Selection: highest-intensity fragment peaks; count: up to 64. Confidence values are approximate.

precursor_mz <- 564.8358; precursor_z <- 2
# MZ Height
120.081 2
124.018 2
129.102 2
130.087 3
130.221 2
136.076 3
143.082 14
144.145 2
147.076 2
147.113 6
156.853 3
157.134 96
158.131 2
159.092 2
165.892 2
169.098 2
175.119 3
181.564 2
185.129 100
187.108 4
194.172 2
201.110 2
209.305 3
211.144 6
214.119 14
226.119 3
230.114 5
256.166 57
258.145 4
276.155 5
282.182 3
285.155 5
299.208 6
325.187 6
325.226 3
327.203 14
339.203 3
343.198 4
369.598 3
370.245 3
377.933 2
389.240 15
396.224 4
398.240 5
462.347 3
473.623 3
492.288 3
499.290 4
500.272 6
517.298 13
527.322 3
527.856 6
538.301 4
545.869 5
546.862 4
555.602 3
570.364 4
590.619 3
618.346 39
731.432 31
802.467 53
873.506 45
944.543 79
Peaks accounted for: {"y1 +K": 147.113, "y2 +E": 276.155, "y3 +I": 389.240, "y4 +Q": 517.298, "y5 +T": 618.346, "y6 +L": 731.432, "y7 +A": 802.467, "y8 +A": 873.506, "y9 +A": 944.543, "b2 +AL": 185.129, "b3 +A": 256.166, "b4 +A": 327.203, "b5 +A": 398.240, "y1-H2O": 129.102, "y1-NH3": 130.087, "y2-H2O": 258.145, "y4-H2O": 499.290, "y4-NH3": 500.272, "a2": 157.134, "a4": 299.208, "a5": 370.245, "int. AA": 143.082, "int. AAA": 214.119, "int. TQ": 230.114, "int. LTQ-H2O": 325.187, "int. LTQ": 343.198}
Peptide call: ALAAALTQIEK (99%)
Modifications: none
Error: +1.8 ppm
Explained intensity: 85%
Cleavages seen: 9 of 10
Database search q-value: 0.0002
Organism: Candidatus Thiodictyon
Precursor neutral mass: 1127.657 Da

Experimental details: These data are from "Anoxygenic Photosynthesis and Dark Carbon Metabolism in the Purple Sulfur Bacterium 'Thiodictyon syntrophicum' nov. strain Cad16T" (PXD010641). The sample originates from Candidatus Thiodictyon syntrophicum str. Cad16. Recorded for this sample: strain: Cad16T; genome: GCA_002813775.1; material: cells from in situ dialysis bag culture; medium: autotrophic Pfennig's medium II; setting: Lake Cadagno chemocline, in situ. Proteins were proteolysed with trypsin. The instrument in this experiment was Q Exactive; ions were fragmented by HCD.